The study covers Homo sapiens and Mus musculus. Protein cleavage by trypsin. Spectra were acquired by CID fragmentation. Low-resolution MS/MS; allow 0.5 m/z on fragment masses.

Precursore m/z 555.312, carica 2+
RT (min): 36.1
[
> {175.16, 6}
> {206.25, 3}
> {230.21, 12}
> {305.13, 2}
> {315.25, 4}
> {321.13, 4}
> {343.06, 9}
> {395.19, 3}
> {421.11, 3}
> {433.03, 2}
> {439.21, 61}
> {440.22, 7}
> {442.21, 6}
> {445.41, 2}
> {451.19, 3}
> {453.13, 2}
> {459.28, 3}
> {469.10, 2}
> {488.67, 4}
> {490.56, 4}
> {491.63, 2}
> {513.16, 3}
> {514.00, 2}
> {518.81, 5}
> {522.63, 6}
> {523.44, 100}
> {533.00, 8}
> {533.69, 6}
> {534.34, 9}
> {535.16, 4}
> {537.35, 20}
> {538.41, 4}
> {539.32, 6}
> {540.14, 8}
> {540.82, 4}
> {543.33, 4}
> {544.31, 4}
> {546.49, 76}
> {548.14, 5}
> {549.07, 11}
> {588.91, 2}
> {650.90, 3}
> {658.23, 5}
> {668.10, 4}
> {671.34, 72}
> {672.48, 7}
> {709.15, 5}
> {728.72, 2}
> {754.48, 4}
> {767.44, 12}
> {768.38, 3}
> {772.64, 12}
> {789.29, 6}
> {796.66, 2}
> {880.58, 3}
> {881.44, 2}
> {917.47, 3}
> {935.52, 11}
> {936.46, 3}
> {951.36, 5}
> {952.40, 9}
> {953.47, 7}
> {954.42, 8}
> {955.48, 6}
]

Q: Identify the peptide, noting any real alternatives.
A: (+229.16)-IVNDTYR 0.90

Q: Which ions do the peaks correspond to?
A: {"y1": 175.16, "a1": 315.25, "y2-NH3": 321.13, "b1": 343.06, "y3": 439.21, "y3 iso1": 440.22, "b2": 442.21, "y4-NH3": 537.35, "b3-NH3": 539.32, "precursor-H2O^2": 546.49, "b4": 671.34, "b4 iso1": 672.48, "b5-H2O": 754.48, "y6": 767.44, "y6 iso1": 768.38, "b5": 772.64, "b6-H2O": 917.47, "b6": 935.52, "b6 iso1": 936.46}

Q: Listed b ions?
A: b1, b2, b4, b5 and b6.

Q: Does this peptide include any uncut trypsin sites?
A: None present.

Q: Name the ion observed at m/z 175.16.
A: m/z 175.16 is assigned as y1, that is, the last residue (R), charge 1+.